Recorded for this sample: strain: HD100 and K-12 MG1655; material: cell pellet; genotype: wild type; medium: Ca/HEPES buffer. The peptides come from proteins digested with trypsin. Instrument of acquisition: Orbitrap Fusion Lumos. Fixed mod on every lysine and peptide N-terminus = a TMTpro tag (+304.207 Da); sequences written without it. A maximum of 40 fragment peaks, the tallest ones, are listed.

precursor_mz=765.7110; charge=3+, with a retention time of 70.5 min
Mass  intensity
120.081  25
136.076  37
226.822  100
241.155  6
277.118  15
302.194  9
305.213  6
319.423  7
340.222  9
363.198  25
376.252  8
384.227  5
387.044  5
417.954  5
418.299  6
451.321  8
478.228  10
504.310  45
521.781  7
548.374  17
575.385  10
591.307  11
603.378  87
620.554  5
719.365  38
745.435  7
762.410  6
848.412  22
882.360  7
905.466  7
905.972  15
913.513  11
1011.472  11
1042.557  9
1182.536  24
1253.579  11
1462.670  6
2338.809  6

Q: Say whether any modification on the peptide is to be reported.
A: No, there is none to report.

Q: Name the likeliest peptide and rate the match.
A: AQVYFEAGNYEGALDTSR (confidence 99%)

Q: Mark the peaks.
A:
- Imm-F, 120.081
- Imm-Y, 136.076
- internal FE, 277.118
- cleaved tag, 305.213
- y3, 363.198
- b1, 376.252
- y4, 478.228
- b2, 504.310
- a3, 575.385
- y5, 591.307
- b3, 603.378
- y7, 719.365
- y8, 848.412
- b5, 913.513
- y9, 1011.472
- b6, 1042.557
- y11, 1182.536
- y12, 1253.579

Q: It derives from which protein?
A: TPR-domain containing protein (Bd0847, Q6MPK5), residues 73 to 90.